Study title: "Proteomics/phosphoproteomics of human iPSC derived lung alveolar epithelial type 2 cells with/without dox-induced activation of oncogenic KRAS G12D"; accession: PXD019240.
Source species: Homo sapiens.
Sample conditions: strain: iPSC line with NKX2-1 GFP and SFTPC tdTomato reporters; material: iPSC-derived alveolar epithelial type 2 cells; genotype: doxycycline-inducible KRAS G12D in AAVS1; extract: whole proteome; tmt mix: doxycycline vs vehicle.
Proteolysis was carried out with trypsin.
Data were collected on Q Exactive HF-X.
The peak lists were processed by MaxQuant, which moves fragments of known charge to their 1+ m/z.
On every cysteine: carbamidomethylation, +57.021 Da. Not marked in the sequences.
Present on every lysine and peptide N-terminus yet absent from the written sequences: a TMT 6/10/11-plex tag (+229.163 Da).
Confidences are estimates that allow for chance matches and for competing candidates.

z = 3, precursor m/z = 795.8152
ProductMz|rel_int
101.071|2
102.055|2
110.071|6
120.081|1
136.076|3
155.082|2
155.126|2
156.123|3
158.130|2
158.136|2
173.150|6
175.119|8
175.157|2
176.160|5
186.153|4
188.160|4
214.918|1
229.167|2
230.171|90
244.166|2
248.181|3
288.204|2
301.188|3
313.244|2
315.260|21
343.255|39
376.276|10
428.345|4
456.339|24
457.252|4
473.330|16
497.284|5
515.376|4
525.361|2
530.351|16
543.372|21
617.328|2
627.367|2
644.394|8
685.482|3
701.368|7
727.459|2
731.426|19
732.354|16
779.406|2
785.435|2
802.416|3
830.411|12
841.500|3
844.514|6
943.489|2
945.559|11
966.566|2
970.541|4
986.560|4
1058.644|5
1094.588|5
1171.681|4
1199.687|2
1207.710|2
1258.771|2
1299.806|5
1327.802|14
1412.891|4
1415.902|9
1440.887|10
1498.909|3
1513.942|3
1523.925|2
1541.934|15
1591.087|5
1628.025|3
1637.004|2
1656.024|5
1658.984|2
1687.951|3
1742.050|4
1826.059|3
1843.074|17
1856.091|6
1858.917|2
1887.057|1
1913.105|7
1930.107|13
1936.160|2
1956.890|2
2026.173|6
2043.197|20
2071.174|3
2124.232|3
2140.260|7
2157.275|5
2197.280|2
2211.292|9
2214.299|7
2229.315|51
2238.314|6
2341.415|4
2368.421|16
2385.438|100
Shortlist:
1. LLSPSNEKLTISNGPK	99%
Modifications: only the fixed ones; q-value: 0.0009; From protein: Ubiquitin carboxyl-terminal hydrolase 10 (USP10, Q14694); Location: 545-560; Precursor neutral mass: 2384.424 Da
Interpreted peaks: 102.055 Imm-E; 155.082 internal-GP; 230.171 intact tag; 315.260 a1; 343.255 b1; 376.276 y1; 428.345 a2; 456.339 b2; 473.330 y2; 515.376 a3; 525.361 b3-18; 530.351 y3; 543.372 b3; 627.367 y4-17; 644.394 y4; 685.482 internal-KLTI; 727.459 b5; 731.426 y5; 785.435 internal-PSNEK; 841.500 b6; 844.514 y6; 945.559 y7; 970.541 b7; 1058.644 y8; 1299.806 a8; 1327.802 b8; 1412.891 a9; 1415.902 y9; 1440.887 b9; 1513.942 a10; 1523.925 b10-18; 1541.934 b10; 1637.004 b11-18; 1658.984 y11; 1742.050 b12; 1826.059 y13-17; 1843.074 y13; 1856.091 b13; 1913.105 b14; 1930.107 y14; 2026.173 y15-17; 2043.197 y15; 2385.438 parent